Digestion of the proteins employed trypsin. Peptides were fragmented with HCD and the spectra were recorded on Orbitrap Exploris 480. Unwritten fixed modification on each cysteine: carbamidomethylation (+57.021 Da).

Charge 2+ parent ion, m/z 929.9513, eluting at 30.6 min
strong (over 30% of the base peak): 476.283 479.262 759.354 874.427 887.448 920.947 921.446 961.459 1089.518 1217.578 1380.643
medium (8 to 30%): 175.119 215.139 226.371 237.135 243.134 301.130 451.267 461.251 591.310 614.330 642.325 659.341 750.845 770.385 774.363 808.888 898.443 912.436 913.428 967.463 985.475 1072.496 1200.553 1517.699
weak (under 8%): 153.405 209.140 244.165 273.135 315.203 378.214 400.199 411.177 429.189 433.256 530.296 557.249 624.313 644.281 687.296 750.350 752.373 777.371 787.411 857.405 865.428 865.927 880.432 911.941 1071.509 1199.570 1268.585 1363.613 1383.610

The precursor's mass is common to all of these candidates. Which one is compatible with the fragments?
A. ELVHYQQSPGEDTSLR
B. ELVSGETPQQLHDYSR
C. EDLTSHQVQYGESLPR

Answer A: ELVHYQQSPGEDTSLR.

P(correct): 99%
Explained peaks: 175.12 (y1), 209.14 (int. VH-28), 215.14 (a2), 237.14 (int. VH), 243.13 (b2), 273.14 (int. HY-28), 301.13 (int. HY), 400.20 (int. VHY), 429.19 (int. HYQ), 451.27 (a4), 461.25 (b4-18), 476.28 (y4), 479.26 (b4), 557.25 (int. HYQQ), 591.31 (y5), 614.33 (a5), 624.31 (b5-18), 642.33 (b5), 750.35 (y13-18^2), 750.85 (y13-17^2), 752.37 (b6-18), 759.35 (y13^2), 770.39 (b6), 777.37 (y7), 808.89 (y14^2), 857.41 (y8-17), 865.43 (y15^2), 865.93 (y15^2 13C), 874.43 (y8), 880.43 (b7-18), 898.44 (b7), 920.95 (p-18^2), 921.45 (p-17^2), 961.46 (y9), 967.46 (b8-18), 985.48 (b8), 1071.51 (y10-18), 1072.50 (y10-17), 1089.52 (y10), 1199.57 (y11-18), 1200.55 (y11-17), 1217.58 (y11), 1268.59 (b11), 1363.61 (y12-17), 1380.64 (y12), 1383.61 (b12), 1517.70 (y13)